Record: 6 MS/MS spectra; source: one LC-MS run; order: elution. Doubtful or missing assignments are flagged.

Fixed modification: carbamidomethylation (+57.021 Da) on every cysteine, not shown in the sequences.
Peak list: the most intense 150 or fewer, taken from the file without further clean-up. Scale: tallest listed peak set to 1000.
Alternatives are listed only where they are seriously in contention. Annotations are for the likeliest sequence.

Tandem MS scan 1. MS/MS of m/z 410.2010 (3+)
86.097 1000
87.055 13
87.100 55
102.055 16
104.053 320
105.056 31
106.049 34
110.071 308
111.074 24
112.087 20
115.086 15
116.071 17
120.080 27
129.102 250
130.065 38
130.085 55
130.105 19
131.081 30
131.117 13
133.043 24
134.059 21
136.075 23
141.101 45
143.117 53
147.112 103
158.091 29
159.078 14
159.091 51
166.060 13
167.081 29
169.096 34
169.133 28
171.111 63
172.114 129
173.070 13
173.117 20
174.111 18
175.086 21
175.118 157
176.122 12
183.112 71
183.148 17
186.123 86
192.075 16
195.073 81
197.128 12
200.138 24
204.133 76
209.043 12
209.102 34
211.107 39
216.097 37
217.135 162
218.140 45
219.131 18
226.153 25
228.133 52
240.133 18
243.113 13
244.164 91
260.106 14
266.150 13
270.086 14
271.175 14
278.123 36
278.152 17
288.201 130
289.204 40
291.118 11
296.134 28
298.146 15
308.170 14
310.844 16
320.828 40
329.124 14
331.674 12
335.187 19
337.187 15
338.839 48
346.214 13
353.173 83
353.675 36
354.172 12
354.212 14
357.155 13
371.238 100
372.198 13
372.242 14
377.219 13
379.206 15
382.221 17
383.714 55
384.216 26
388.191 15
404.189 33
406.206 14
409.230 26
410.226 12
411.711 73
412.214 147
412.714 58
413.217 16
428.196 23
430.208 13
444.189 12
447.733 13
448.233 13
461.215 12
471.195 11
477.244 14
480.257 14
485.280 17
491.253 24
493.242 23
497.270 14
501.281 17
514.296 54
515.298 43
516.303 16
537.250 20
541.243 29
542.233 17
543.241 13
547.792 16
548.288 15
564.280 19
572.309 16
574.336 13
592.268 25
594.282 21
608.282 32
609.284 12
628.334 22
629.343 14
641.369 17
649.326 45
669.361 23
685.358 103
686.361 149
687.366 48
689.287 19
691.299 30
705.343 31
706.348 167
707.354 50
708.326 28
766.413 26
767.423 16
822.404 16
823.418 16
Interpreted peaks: 86.10 -> imm. L/I, 87.10 -> imm. L/I isotope, 104.05 -> imm. M, 105.06 -> imm. M isotope, 110.07 -> imm. H, 111.07 -> imm. H isotope, 112.09 -> imm. R-NH3, 133.04 -> imm. C(cam), 143.12 -> a2, 158.09 -> y1-NH3, 171.11 -> b2, 175.12 -> y1, 176.12 -> y1 isotope, 186.12 -> y3²⁺, 308.17 -> b3, 354.21 -> y3-NH3, 371.24 -> y3, 372.24 -> y3 isotope, 379.21 -> b4, 461.22 -> y8²⁺, 480.26 -> b5
Peptide: GLHATCSMPVR
Assignment confidence: 95%

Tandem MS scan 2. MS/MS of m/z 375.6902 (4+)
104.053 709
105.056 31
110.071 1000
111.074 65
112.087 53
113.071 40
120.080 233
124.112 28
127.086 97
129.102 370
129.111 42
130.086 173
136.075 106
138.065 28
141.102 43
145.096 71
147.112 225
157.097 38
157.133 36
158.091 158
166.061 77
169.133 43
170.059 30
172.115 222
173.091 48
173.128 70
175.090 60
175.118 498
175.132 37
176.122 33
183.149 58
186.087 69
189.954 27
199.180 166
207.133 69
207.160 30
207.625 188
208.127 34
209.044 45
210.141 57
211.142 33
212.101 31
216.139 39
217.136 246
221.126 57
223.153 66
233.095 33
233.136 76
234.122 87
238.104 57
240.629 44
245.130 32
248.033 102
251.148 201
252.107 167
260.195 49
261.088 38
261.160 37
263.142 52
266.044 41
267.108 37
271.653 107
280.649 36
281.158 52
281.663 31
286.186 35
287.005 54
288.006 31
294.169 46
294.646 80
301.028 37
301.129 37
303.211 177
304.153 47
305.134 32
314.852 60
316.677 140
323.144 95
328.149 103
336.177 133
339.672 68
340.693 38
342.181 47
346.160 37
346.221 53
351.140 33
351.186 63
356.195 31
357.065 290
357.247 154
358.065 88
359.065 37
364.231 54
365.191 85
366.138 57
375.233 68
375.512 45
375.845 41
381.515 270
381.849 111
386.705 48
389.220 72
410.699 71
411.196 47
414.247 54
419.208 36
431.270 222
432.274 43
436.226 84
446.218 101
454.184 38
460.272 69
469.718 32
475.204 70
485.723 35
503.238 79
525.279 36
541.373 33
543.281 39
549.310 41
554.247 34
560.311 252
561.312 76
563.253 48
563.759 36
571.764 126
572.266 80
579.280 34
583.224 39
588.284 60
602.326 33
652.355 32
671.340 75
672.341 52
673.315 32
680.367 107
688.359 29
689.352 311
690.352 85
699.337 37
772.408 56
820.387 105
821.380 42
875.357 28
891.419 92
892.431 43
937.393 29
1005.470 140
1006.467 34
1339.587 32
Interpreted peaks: 104.05 -> imm. M, 105.06 -> imm. M isotope, 110.07 -> imm. H, 111.07 -> imm. H isotope, 112.09 -> imm. R-NH3, 129.11 -> imm. R, 158.09 -> y1-NH3, 175.12 -> y1, 176.12 -> y1 isotope, 186.09 -> int NA, 207.63 -> y3-NH3²⁺, 208.13 -> y3-NH3²⁺ isotope, 216.14 -> y3²⁺, 217.14 -> a2, 223.15 -> int LH-CO, 233.10 -> int ME-CO, 245.13 -> b2, 251.15 -> int LH, 252.11 -> int HN, 261.09 -> int ME, 271.65 -> y4-H2O²⁺, 286.19 -> y2-NH3, 303.21 -> y2, 323.14 -> int HNA, 336.18 -> y5-H2O²⁺, 364.23 -> int LLH, 365.19 -> int LHN, 381.52 -> y9³⁺, 381.85 -> y9³⁺ isotope, 410.70 -> y6²⁺, 414.25 -> y3-NH3, 419.21 -> y10³⁺, 431.27 -> y3, 432.27 -> y3 isotope, 436.23 -> int LHNA, 446.22 -> y7²⁺, 454.18 -> int HNAM, 503.24 -> y8²⁺, 543.28 -> y4-NH3, 560.31 -> y4, 561.31 -> y4 isotope, 563.25 -> y9-NH3²⁺, 563.76 -> y9-NH3²⁺ isotope, 571.76 -> y9²⁺, 572.27 -> y9²⁺ isotope, 671.34 -> y5-H2O, 672.34 -> y5-H2O isotope, 689.35 -> y5, 690.35 -> y5 isotope, 820.39 -> y6, 891.42 -> y7, 1005.47 -> y8, 1006.47 -> y8 isotope
Peptide: MLLHNAMEEQKR
Assignment confidence: 99%

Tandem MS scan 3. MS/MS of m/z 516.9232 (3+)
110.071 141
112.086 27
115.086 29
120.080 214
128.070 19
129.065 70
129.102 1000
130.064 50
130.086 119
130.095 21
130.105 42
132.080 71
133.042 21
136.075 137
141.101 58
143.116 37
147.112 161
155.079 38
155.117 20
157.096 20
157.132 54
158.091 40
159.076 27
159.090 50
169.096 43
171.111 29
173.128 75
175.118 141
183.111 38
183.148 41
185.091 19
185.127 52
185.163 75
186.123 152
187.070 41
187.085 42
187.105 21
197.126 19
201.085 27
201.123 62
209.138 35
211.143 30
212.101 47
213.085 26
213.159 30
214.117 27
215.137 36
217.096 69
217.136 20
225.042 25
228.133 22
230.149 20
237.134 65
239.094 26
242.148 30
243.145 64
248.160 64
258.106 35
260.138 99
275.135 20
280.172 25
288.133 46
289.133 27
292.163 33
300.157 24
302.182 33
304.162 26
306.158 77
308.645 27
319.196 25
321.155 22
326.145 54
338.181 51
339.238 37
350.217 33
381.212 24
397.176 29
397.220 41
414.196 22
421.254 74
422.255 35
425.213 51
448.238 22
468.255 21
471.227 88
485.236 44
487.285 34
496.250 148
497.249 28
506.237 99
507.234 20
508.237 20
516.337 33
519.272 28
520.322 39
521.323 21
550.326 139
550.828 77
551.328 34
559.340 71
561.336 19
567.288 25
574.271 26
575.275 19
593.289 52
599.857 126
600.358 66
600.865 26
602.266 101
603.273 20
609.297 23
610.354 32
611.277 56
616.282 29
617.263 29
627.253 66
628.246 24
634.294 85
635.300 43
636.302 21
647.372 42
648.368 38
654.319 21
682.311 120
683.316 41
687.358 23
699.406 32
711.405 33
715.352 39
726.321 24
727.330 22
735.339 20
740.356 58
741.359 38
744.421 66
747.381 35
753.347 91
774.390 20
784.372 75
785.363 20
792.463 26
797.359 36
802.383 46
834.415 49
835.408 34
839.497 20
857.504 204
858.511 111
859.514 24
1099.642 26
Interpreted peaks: 112.09 -> imm. R-NH3, 158.09 -> y1-NH3, 175.12 -> y1, 306.16 -> y2, 308.65 -> y5-H2O²⁺, 471.23 -> b4, 506.24 -> y4, 574.27 -> a5, 575.28 -> a5 isotope, 602.27 -> b5, 603.27 -> b5 isotope, 616.28 -> y5-H2O, 617.26 -> y5-NH3, 634.29 -> y5, 635.30 -> y5 isotope, 636.30 -> y5 2nd isotope, 687.36 -> a6, 715.35 -> b6, 747.38 -> y6, 774.39 -> a7, 784.37 -> b7-H2O, 785.36 -> b7-NH3, 802.38 -> b7, 834.42 -> y7
Peptide: RQGEMLSLQAEMR
Assignment confidence: 90%

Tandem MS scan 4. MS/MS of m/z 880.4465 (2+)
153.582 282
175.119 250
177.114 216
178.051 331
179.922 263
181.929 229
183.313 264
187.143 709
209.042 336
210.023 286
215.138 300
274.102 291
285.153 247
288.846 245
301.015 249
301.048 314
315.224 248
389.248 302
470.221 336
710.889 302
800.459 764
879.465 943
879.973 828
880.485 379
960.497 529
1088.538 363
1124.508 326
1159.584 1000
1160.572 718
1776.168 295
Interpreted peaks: 175.12 -> y1, 187.14 -> a2, 215.14 -> b2, 274.10 -> int TDG, 389.25 -> y3, 470.22 -> b5-H2O, 800.46 -> y7, 960.50 -> y8, 1088.54 -> y9, 1159.58 -> y10
Peptide: TITDGIAQCPNTVLTR
Assignment confidence: 90%

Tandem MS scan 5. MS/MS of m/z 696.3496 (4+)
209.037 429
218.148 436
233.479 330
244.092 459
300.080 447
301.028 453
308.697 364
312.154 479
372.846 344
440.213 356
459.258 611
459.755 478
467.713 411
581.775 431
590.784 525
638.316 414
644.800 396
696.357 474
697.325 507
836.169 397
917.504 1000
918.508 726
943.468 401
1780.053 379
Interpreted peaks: 218.15 -> y2, 244.09 -> int DQ, 312.15 -> int PVD, 440.21 -> int PVDQ, 459.26 -> y8²⁺, 459.76 -> y8²⁺ isotope, 467.71 -> b9-NH3²⁺, 581.78 -> b12-H2O²⁺, 590.78 -> b12²⁺, 638.32 -> b13-H2O²⁺, 644.80 -> y12-NH3²⁺, 696.36 -> prec⁴⁺, 917.50 -> y8, 918.51 -> y8 isotope
Peptide: QQEDKPAGPASALLADGSEPVDQIFAK
Assignment confidence: 60%

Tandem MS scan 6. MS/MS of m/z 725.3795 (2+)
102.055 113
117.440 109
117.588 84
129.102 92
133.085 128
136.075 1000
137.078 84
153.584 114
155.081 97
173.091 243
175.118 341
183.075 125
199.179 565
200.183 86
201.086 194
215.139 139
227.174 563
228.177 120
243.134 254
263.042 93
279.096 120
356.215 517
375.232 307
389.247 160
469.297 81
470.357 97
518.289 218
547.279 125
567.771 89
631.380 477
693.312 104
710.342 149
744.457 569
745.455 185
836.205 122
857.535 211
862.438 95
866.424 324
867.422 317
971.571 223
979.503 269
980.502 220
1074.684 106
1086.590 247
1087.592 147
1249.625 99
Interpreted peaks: 102.06 -> a1, 136.08 -> imm. Y, 137.08 -> imm. Y isotope, 173.09 -> a2, 175.12 -> y1, 183.08 -> b2-H2O, 201.09 -> b2, 215.14 -> int TL, 243.13 -> int LE, 279.10 -> int YD, 389.25 -> y3, 518.29 -> y4, 631.38 -> y5, 744.46 -> y6, 745.46 -> y6 isotope, 857.54 -> y7, 971.57 -> y8, 1086.59 -> y9, 1087.59 -> y9 isotope
Peptide: EAYDNLLLETLR
Assignment confidence: 99%
Probably mixed in: LLEIIGVYGDSLR (2+), giving 227.17 -> b2, 356.22 -> b3, 375.23 -> y3, 469.30 -> b4, 547.28 -> y5, 710.34 -> y6

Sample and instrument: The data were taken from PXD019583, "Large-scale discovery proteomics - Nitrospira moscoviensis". The sample was obtained from Nitrospira moscoviensis. Protease for the digest: trypsin. The mass spectrometer was Q Exactive.